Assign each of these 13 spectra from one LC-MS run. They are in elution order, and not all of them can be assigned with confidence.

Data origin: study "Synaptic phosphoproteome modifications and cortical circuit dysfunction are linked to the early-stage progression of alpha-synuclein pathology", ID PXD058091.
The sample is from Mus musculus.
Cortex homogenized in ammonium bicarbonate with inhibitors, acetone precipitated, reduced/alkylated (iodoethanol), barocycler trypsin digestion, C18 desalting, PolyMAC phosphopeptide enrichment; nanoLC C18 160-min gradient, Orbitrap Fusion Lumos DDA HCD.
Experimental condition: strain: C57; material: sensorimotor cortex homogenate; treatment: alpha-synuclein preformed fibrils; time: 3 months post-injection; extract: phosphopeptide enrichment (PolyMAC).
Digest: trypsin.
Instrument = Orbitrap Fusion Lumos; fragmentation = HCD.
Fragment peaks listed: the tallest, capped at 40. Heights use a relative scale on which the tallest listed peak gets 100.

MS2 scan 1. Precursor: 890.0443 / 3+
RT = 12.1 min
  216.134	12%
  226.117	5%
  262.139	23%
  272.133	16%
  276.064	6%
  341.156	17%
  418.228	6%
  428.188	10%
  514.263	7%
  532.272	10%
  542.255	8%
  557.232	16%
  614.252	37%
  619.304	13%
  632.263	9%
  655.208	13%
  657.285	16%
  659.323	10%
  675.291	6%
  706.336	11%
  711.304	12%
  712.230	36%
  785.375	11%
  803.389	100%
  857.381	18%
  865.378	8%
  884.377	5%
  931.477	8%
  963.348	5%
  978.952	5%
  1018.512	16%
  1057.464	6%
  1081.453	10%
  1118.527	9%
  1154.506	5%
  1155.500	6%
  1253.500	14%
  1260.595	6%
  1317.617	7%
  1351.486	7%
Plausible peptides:
- RDS[+79.9663]SEGPPGSEGDGGGQSKPSSGGGVDK	80%
- RDSS[+79.9663]EGPPGSEGDGGGQSKPSSGGGVDK	20%
Same sequence; the site is what is uncertain.
Labelled peaks for the leading candidate:
  216.13 internal-SK
  262.14 y2
  272.13 b2
  341.16 b3-98
  418.23 y4
  428.19 b4-98
  514.26 y6-18
  532.27 y6
  557.23 b5-98
  614.25 b6-98
  619.30 y7
  655.21 b5
  659.32 y15^2
  706.34 y8
  711.30 b7-98
  712.23 b6
  785.38 y9-18
  803.39 y9
  857.38 prec-98^3
  865.38 b9-98
  884.38 prec-17^3
  931.48 y10
  963.35 b9
  978.95 y22^2
  1018.51 y11
  1081.45 b11-98
  1253.50 b13-98
  1260.60 y14
  1317.62 y15
  1351.49 b13

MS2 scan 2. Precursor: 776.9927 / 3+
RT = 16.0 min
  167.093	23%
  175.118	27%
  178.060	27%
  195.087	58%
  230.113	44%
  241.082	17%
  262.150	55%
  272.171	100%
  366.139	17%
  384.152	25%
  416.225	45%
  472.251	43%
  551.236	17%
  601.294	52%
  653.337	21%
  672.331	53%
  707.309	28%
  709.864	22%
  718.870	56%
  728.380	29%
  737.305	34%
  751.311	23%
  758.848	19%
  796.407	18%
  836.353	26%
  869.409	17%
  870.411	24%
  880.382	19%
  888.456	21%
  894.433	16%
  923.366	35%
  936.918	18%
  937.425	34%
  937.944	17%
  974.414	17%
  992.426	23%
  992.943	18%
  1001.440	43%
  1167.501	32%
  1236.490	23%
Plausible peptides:
- TQEISRPNS[+79.9663]PSEGEGESSDSR	80%
- TQEIS[+79.9663]RPNSPSEGEGESSDSR	10%
Same sequence; the site is what is uncertain.
Labelled peaks for the leading candidate:
  175.12 y1
  230.11 b2
  262.15 y2
  551.24 y5
  737.31 y7
  880.38 y17-98^2
  923.37 y9
  936.92 y18-98^2
  937.43 y18-98^2 iso1
  1001.44 y19-98^2
  1236.49 y12

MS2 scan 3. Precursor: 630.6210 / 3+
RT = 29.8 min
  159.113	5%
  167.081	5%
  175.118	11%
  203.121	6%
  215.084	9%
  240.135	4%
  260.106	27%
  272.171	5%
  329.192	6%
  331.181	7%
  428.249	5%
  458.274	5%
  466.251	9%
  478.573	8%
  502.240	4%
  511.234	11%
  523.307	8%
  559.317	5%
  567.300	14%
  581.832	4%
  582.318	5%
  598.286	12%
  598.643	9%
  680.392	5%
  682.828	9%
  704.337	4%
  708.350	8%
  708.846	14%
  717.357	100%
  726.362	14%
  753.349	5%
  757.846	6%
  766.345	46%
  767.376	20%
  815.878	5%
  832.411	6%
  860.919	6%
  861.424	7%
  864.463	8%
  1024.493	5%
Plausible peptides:
- AGMVPSRS[+79.9663]C[+57.0215]PSITHGPR	50%
- AGMVPS[+79.9663]RSC[+57.0215]PSITHGPR	45%
Same sequence; the site is what is uncertain.
Labelled peaks for the leading candidate:
  175.12 y1
  260.11 b3
  272.17 y2
  329.19 y3
  466.25 y4
  567.30 y5
  717.36 y13-98^2
  766.35 y13^2
  815.88 y14^2
  832.41 y15-98^2
  860.92 y16-98^2
  861.42 y16-98^2 iso1
  864.46 y8
  1024.49 y9

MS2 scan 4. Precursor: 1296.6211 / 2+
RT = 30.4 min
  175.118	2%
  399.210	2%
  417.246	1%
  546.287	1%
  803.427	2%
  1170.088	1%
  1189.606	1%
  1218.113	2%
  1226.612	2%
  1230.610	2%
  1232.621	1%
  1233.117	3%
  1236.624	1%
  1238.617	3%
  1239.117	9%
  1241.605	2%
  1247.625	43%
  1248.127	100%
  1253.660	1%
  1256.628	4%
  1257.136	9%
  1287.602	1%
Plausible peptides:
- AGGGRPSSPSPSVVS[+79.9663]EKEKEELER	35%
- AGGGRPSSPS[+79.9663]PSVVSEKEKEELER	20%
- AGGGRPSS[+79.9663]PSPSVVSEKEKEELER	20%
- AGGGRPS[+79.9663]SPSPSVVSEKEKEELER	5%
Same sequence; the site is what is uncertain.
Labelled peaks for the leading candidate:
  175.12 y1
  399.21 b5
  417.25 y3
  546.29 y4
  803.43 y6
  1189.61 y9
  1236.62 b14
  1247.63 prec-98^2
  1248.13 prec-98^2 iso1
  1287.60 prec-18^2

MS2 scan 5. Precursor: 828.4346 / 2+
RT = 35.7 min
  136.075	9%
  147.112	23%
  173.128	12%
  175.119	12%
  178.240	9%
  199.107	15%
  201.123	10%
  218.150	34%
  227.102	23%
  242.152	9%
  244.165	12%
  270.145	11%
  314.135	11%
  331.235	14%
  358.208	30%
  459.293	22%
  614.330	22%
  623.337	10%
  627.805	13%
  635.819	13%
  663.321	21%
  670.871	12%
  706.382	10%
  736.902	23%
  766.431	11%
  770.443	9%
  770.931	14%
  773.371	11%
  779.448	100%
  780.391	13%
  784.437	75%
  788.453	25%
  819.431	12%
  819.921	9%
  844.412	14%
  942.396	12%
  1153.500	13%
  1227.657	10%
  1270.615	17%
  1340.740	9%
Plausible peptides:
- LKRNS[+79.9663]NAYGIGALAK	90%
Labelled peaks:
  136.08 imm. Y
  147.11 y1
  201.12 y2-17
  218.15 y2
  242.15 internal-IGA
  331.24 y3
  459.29 y5
  614.33 b12-98^2
  627.81 b11^2
  663.32 b12^2
  670.87 b13-98^2
  766.43 b7-98
  779.45 prec-98^2
  819.43 prec-18^2
  819.92 prec-17^2
  1227.66 b12-98
  1340.74 b13-98

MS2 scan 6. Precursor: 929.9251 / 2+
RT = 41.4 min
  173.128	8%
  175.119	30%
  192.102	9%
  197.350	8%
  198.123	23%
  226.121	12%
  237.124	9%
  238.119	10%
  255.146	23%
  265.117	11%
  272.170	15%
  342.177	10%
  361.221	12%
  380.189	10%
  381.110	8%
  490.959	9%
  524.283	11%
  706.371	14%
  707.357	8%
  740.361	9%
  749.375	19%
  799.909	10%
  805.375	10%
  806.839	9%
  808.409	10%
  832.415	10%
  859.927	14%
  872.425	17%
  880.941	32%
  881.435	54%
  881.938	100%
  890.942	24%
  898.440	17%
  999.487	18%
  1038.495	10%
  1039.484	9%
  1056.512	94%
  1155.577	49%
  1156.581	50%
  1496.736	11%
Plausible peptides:
- YTS[+79.9663]GSKVGTC[+57.0215]TLYSVR	75%
- YTSGS[+79.9663]KVGTC[+57.0215]TLYSVR	20%
Same sequence; the site is what is uncertain.
Labelled peaks for the leading candidate:
  175.12 y1
  237.12 a2
  265.12 b2
  361.22 y3
  524.28 y4
  880.94 prec-98^2
  898.44 y7
  999.49 y8
  1038.50 y9-18
  1039.48 y9-17
  1056.51 y9
  1155.58 y10
  1156.58 y10 iso1
  1496.74 y14-98

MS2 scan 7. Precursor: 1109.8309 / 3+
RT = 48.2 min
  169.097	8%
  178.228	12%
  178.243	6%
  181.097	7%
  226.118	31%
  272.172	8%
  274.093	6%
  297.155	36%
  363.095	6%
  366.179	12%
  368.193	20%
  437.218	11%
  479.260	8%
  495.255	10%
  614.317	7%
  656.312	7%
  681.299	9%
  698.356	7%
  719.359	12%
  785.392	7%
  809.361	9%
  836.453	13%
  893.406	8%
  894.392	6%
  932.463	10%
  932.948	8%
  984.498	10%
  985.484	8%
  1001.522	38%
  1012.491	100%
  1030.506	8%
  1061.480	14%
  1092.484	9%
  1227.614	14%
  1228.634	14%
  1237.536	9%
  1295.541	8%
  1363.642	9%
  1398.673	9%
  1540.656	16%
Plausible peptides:
- APQASIC[+57.0215]SDVDGFPTSQATS[+79.9663]PEPGKKDEEAK	40%
- APQASIC[+57.0215]SDVDGFPTS[+79.9663]QATSPEPGKKDEEAK	10%
Same sequence; the site is what is uncertain.
Labelled peaks for the leading candidate:
  169.10 b2
  297.16 b3
  363.10 internal-C[+57.0215]SD
  368.19 b4
  437.22 b5-18
  614.32 y11^2
  719.36 y6
  984.50 y9-17
  1001.52 y9
  1092.48 y20^2
  1227.61 y11

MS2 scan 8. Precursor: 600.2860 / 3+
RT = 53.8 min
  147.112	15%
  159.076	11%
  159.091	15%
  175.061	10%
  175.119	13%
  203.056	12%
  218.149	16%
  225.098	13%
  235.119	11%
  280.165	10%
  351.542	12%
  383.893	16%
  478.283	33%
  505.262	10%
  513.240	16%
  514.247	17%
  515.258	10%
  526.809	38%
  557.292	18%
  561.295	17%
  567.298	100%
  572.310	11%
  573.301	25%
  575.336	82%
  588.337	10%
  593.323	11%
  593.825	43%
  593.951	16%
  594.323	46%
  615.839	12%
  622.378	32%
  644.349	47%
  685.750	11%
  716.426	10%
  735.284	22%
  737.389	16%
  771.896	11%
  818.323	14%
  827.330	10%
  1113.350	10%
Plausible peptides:
- SAS[+79.9663]WGSADQLKEQIAK	95%
Labelled peaks:
  147.11 y1
  159.08 b2
  159.09 imm. W
  218.15 y2
  588.34 y5
  615.84 y11^2
  644.35 y12^2
  716.43 y6
  737.39 y13^2
  771.90 y14-98^2

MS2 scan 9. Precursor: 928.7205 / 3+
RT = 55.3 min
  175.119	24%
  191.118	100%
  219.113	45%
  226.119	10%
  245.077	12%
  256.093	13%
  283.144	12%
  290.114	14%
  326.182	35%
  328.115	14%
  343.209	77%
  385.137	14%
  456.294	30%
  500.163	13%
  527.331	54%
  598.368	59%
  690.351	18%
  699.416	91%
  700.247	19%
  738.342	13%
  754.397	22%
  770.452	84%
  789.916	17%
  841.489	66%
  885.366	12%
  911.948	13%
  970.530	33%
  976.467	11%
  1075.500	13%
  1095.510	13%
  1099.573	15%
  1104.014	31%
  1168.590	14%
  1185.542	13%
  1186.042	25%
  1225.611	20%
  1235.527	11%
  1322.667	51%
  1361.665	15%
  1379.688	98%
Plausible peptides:
- AFYGS[+79.9663]EEDEAKGPGS[+79.9663]EEAATAALPAR	95%
- AFY[+79.9663]GSEEDEAKGPGS[+79.9663]EEAATAALPAR	5%
Same sequence; the site is what is uncertain.
Labelled peaks for the leading candidate:
  175.12 y1
  191.12 a2
  219.11 b2
  245.08 internal-ED
  326.18 y3-17
  343.21 y3
  456.29 y4
  527.33 y5
  598.37 y6
  690.35 y15-98^2
  699.42 y7
  754.40 y16-98^2
  770.45 y8
  789.92 y17-98^2
  841.49 y9
  911.95 y19-98^2
  970.53 y10
  976.47 y20-98^2
  1099.57 y11
  1168.59 y12-98
  1225.61 y13-98
  1322.67 y14-98
  1379.69 y15-98

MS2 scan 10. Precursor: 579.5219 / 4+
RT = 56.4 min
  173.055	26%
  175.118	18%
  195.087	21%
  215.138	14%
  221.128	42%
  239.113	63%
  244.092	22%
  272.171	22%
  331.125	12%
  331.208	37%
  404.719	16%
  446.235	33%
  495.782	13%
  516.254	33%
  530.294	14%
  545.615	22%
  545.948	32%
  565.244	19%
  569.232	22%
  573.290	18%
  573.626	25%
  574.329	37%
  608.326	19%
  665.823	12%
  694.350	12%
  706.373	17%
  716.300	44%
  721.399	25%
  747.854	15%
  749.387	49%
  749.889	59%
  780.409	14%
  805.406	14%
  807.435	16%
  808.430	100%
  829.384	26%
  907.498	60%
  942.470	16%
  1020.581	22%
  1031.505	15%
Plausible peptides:
- TFTGEHVVALMPEAGS[+79.9663]PQHAR	90%
Labelled peaks:
  175.12 y1
  221.13 a2
  516.25 y10-98^2
  565.24 y10^2
  608.33 y5
  805.41 y8-98
  942.47 b9
  1031.51 y10-98

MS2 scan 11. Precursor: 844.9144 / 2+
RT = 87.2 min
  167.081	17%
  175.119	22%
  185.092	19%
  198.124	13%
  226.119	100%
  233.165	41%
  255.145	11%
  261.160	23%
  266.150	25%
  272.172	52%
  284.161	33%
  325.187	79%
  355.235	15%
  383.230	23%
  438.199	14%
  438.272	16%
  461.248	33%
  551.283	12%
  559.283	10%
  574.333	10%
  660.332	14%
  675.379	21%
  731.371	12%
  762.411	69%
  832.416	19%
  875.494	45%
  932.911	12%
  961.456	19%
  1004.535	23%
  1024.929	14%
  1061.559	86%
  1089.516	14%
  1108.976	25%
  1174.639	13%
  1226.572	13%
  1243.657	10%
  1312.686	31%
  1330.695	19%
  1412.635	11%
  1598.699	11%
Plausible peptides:
- LFSS[+79.9663]LGELSTISAQR	75%
- LFS[+79.9663]SLGELSTISAQR	25%
Same sequence; the site is what is uncertain.
Labelled peaks for the leading candidate:
  175.12 y1
  233.17 a2
  261.16 b2
  461.25 y4
  574.33 y5
  675.38 y6
  762.41 y7
  875.49 y8
  1004.54 y9
  1061.56 y10
  1174.64 y11
  1243.66 y12-98
  1330.70 y13-98

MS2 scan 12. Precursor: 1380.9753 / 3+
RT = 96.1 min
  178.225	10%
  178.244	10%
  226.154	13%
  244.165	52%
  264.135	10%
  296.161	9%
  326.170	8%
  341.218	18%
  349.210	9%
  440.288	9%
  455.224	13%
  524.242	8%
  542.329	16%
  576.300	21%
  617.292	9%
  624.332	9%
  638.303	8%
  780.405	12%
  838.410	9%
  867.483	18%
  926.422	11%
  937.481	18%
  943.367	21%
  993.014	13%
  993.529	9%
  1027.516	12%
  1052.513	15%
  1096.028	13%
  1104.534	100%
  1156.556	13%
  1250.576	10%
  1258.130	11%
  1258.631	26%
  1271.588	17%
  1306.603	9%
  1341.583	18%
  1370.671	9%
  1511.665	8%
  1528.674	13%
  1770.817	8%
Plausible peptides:
- ASNS[+79.9663]LISGLSQDEEDPPLPPTPMNSLVDEC[+57.0215]PLDQGLPK	40%
- ASNSLIS[+79.9663]GLSQDEEDPPLPPTPMNSLVDEC[+57.0215]PLDQGLPK	20%
- AS[+79.9663]NSLISGLSQDEEDPPLPPTPMNSLVDEC[+57.0215]PLDQGLPK	15%
- ASNSLISGLS[+79.9663]QDEEDPPLPPTPMNSLVDEC[+57.0215]PLDQGLPK	15%
Same sequence; the site is what is uncertain.
Labelled peaks for the leading candidate:
  226.15 y2-18
  244.17 y2
  296.16 internal-PPT
  326.17 internal-PLD
  455.22 b5-98
  542.33 y5
  624.33 internal-PLDQGL
  867.48 y8
  1027.52 y9
  1096.03 y20-17^2
  1104.53 y20^2
  1156.56 y10
  1258.13 y23^2
  1258.63 y23^2 iso1
  1271.59 y11
  1370.67 y12
  1528.67 b15-98

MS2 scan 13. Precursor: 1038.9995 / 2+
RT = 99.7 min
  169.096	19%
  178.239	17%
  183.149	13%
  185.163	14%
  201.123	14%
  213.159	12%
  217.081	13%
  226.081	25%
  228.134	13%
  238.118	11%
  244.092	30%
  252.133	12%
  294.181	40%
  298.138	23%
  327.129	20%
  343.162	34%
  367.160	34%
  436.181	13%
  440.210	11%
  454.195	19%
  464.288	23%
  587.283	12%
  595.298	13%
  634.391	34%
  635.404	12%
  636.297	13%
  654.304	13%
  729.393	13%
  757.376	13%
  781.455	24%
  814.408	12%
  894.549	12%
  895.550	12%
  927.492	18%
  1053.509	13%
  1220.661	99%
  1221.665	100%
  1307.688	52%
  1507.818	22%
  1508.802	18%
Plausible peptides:
- SSS[+79.9663]VESLSPGGDLFGLGIFK	45%
- S[+79.9663]SSVESLSPGGDLFGLGIFK	30%
- SS[+79.9663]SVESLSPGGDLFGLGIFK	20%
Same sequence; the site is what is uncertain.
Labelled peaks for the leading candidate:
  201.12 internal-SL
  217.08 internal-ES
  228.13 internal-GLG
  244.09 b3-98
  294.18 y2
  327.13 internal-PGGD
  343.16 b4-98
  464.29 y4
  587.28 internal-PGGDLF
  634.39 y6
  781.46 y7
  894.55 y8
  895.55 y8 iso1
  1220.66 y12
  1221.67 y12 iso1
  1307.69 y13
  1507.82 y15